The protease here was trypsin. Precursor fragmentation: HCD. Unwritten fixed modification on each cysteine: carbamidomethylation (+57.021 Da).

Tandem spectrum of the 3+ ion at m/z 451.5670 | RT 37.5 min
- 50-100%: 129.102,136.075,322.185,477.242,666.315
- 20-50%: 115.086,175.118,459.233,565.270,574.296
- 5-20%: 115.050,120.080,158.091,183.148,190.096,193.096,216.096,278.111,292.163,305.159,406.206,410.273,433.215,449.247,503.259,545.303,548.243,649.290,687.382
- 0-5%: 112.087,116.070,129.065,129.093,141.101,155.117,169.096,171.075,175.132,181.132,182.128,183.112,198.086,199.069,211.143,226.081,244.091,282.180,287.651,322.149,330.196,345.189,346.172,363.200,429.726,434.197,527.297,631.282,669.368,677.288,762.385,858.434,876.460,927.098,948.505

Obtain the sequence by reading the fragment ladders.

A precursor at m/z 451.5670 with charge 3+ means a neutral mass of 1351.679 Da.

y series | from C-terminus | start H2O + H+ (19.018):
y1 175.118: +156.100 = R
y2 322.185: +147.067 = F
y4 565.270: +243.085 = possibly D + Q, or E + N, or G + W (order not shown)
y5 666.315: +101.045 = T
y7 876.460: +210.145 = possibly L/I + P (order not shown)
Remaining mass between the last y ion and MH+: 476.23 = an open gap

b ions: N-terminus first, starting mass one proton (1.007):
b? 115.050: +114.043 = perhaps N, or G + G
b? 278.111: +163.061 = Y
b? 406.206: +128.095 = K
b? 477.242: +71.036 = A
b? 574.296: +97.054 = P
b? 687.382: +113.086 = L/I

These steps get as far as (114.043 Da)YKAPLT(243.085 Da)FR, leaving the gaps open. L = Leu or Ile.

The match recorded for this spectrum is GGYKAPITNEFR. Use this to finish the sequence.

114.043 Da is GG, whose residues add up to 114.043.
243.085 Da is NE, whose residues add up to 243.086.
Peptide mass: 1351.688 Da (calculated).

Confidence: 99%
Fragment annotation:
| m/z | ion |
|---|---|
| 322.185 | y2 |
| 477.242 | b5 |
| 136.075 | imm(Y) |
| 666.315 | y5 |
| 565.270 | y4 |
| 175.118 | y1 |
| 459.233 | b5-H2O |
| 574.296 | b6 |
| 687.382 | b7 |
| 305.159 | y2-NH3 |
| 158.091 | y1-NH3 |
| 548.243 | y4-NH3 |
| 120.080 | imm(F) |
| 406.206 | b4 |
| 649.290 | y5-NH3 |
| 183.148 | internal PI-CO |
| 216.096 | internal TN |
| 433.215 | y3-H2O |
| 292.163 | internal YK |
| 410.273 | internal KAPI |
| 115.050 | b2 |
| 449.247 | a5 |
| 278.111 | b3 |
| 669.368 | b7-H2O |
| 169.096 | internal AP |
| 141.101 | internal AP-CO |
| 363.200 | internal YKA |
| 876.460 | y7 |
| 211.143 | internal PI |
| 112.087 | imm(R-NH3) |
| 858.434 | y7-H2O |
| 226.081 | internal NE-H2O |
| 198.086 | internal TN-H2O |
| 287.651 | b6++ |
| 434.197 | y3-NH3 |
| 244.091 | internal NE |
| 282.180 | internal API |
| 429.726 | y7-H2O++ |